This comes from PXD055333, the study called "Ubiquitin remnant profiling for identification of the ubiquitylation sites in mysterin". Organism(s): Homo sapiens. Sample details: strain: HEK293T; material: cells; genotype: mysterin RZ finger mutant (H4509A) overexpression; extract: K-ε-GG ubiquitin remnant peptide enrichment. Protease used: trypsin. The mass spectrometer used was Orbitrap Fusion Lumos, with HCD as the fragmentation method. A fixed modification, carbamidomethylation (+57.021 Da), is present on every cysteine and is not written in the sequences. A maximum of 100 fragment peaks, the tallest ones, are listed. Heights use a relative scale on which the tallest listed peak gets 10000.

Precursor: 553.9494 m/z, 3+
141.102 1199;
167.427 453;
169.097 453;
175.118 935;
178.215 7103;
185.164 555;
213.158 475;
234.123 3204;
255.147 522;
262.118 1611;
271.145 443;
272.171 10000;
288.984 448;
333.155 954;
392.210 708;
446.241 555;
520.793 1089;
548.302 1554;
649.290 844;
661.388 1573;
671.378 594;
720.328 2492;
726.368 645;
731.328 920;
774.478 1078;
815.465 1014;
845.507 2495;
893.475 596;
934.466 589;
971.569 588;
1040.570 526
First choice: APDSLK[GG]TLADFDPR, probability 90%
Modifications: a diglycine remnant of ubiquitin on K6
Monoisotopic mass: 1658.8264 Da
Bonds covered: 6 of 13
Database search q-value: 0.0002
Protein: Ephrin type-A receptor 2 (EPHA2, P29317)
Protein positions: 877-890
Organism: Homo sapiens
Order not fixed by the main ion series: A1-P2, D3-K6, T7-L8, D10-D12
What each peak is:
m/z 141.102: a(2)
m/z 169.097: b(2)
m/z 175.118: y(1)
m/z 255.147: y(2)-NH3
m/z 272.171: y(2)
m/z 649.290: y(5)
m/z 720.328: y(6)
m/z 726.368: b(6)
m/z 934.466: y(8)